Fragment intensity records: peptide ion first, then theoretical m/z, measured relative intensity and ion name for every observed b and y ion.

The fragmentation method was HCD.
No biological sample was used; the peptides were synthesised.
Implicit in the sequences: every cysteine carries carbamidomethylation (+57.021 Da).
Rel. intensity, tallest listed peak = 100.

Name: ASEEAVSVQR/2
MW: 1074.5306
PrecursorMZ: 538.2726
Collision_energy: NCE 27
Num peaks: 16
159.076 16 b(2)
175.119 26 y(1)
288.119 7 b(3)
303.178 12 y(2)
402.246 13 y(3)
417.162 20 b(4)
459.238 5 y(8)++
488.199 12 b(5)
489.278 100 y(4)
502.754 12 y(9)++
587.267 5 b(6)
588.346 68 y(5)
659.383 68 y(6)
788.426 60 y(7)
917.469 24 y(8)
1004.501 5 y(9)

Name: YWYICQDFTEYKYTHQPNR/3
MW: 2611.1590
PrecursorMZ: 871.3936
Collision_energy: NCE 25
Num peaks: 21
175.119 1 y(1)
350.150 54 b(2)
386.215 8 y(3)
513.213 20 b(3)
514.273 3 y(4)
522.273 3 y(8)++
603.804 3 y(9)++
651.332 3 y(5)
668.326 1 y(10)++
718.849 4 y(11)++
752.380 5 y(6)
792.384 7 y(12)++
849.897 9 y(13)++
913.926 13 y(14)++
915.443 7 y(7)
993.942 63 y(15)++
1043.538 4 y(8)
1050.484 51 y(16)++
1132.016 100 y(17)++
1206.601 4 y(9)
1225.055 3 y(18)++

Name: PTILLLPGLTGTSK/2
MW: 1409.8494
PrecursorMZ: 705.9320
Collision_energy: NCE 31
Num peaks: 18
147.113 1 y(1)
199.108 18 b(2)
234.145 1 y(2)
312.192 28 b(3)
335.193 1 y(3)
392.214 4 y(4)
425.276 31 b(4)
493.262 6 y(5)
538.360 22 b(5)
606.346 2 y(6)
651.444 7 b(6)
663.367 4 y(7)
760.420 100 y(8)
873.504 37 y(9)
986.588 27 y(10)
1099.672 18 y(11)
1212.756 7 y(12)
1313.804 3 y(13)

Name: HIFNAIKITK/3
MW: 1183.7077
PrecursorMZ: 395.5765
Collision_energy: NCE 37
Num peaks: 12
147.113 48 y(1)
248.160 91 y(2)
251.150 100 b(2)
256.634 2 b(4)++
361.245 27 y(3)
398.219 37 b(3)
489.340 26 y(4)
512.262 49 b(4)
583.299 49 b(5)
602.424 6 y(5)
673.461 2 y(6)
696.383 9 b(6)

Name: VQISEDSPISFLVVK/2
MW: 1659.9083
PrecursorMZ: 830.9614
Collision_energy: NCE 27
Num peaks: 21
147.113 4 y(1)
228.134 100 b(2)
246.181 8 y(2)
341.218 19 b(3)
345.250 6 y(3)
428.250 5 b(4)
458.334 5 y(4)
557.293 2 b(5)
605.402 3 y(5)
672.320 3 b(6)
692.434 6 y(6)
717.398 4 y(13)++
759.352 3 b(7)
781.427 3 y(14)++
902.571 19 y(8)
989.603 14 y(9)
1104.630 18 y(10)
1233.672 12 y(11)
1320.705 46 y(12)
1415.742 3 b(13)
1433.789 39 y(13)

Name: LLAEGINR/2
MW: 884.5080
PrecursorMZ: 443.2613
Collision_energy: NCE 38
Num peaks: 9
175.119 19 y(1)
227.175 19 b(2)
289.162 4 y(2)
298.213 1 b(3)
402.246 3 y(3)
459.267 43 y(4)
588.310 26 y(5)
659.347 100 y(6)
772.431 19 y(7)

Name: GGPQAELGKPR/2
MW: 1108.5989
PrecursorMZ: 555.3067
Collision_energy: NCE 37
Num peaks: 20
115.050 2 b(2)
175.119 7 y(1)
212.103 9 b(3)
272.172 29 y(2)
285.690 1 y(5)++
340.162 7 b(4)
385.730 1 y(7)++
400.267 6 y(3)
411.199 6 b(5)
449.759 4 y(8)++
457.288 41 y(4)
498.285 34 y(9)++
526.796 5 y(10)++
540.241 3 b(6)
570.372 50 y(5)
653.325 1 b(7)
699.415 61 y(6)
770.452 100 y(7)
898.510 24 y(8)
995.563 2 y(9)